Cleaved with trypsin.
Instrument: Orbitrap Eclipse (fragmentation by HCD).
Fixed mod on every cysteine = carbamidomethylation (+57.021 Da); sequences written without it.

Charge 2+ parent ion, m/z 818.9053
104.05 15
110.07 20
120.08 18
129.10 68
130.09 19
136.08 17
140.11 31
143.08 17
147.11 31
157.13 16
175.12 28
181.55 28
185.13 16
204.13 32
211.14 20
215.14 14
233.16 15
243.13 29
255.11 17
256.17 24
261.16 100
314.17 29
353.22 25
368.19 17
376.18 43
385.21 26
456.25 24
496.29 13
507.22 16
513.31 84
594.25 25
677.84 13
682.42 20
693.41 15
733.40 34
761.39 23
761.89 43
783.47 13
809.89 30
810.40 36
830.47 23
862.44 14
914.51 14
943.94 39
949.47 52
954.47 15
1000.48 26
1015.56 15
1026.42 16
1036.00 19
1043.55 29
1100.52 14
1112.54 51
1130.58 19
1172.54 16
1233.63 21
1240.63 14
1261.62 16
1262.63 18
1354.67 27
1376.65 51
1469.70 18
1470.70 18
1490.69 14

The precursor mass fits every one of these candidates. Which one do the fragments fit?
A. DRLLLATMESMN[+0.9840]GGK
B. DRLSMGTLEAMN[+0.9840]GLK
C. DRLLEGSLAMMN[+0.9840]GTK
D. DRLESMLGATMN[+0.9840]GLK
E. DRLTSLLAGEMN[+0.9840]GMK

The answer is A. Compare the matched b and y ions: 16 for A, 3 for B, 3 for C, 4 for D and 3 for E.

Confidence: 99%
Fragment annotation:
imm. M 104.05
y1-H2O 129.10
y1-NH3 130.09
y1 147.11
y2 204.13
b2-NH3 255.11
y3 261.16
b3-NH3 368.19
y4 376.18
y5 507.22
y6 594.25
b6 682.42
y14++ 761.39
b7 783.47
precursor-H2O++ 809.89
precursor-NH3++ 810.40
b8 914.51
a9 1015.56
y10 1026.42
b9 1043.55
b10 1130.58
a11 1233.63
b11 1261.62
b11 isotope 1262.63
b12 1376.65
b14 1490.69